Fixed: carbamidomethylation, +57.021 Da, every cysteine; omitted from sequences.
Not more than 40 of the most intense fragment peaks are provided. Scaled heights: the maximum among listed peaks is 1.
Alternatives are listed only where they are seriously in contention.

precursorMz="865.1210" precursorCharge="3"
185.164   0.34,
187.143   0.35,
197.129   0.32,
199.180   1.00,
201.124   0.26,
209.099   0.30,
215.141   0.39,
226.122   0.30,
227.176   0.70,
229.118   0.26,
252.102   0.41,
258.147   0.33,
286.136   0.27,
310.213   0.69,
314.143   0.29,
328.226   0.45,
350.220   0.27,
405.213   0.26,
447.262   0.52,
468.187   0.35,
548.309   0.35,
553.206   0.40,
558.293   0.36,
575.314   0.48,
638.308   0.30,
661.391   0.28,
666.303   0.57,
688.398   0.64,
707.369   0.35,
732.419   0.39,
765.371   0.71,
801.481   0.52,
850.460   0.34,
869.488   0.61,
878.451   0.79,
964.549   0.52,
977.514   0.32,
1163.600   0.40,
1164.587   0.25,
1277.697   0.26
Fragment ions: 878.451 [b8] | 765.371 [b7] | 869.488 [y8] | 447.262 [y4] | 1163.600 [b11] | 732.419 [y7] | 548.309 [y5] | 707.369 [y13-NH3^2+] | 185.164 [a2] | 850.460 [a8] | 258.147 [y2-NH3] | 977.514 [b9] | 661.391 [y6] | 350.220 [b3]
Sequence: VIHD[Dehydrated]NFGIVEGLM[Oxidation]TTVHAITATQK
Conf.: very low, 35%
Not ruled out: none of these - medium, 65%

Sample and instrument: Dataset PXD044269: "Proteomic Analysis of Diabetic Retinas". Sample species: Mus musculus. Conditions of this sample: strain: C57BL/6J; material: retina; extract: global proteome (no glycan enrichment). Digestion was done with trypsin. Fragmentation by HCD; spectra measured on LTQ Orbitrap Velos.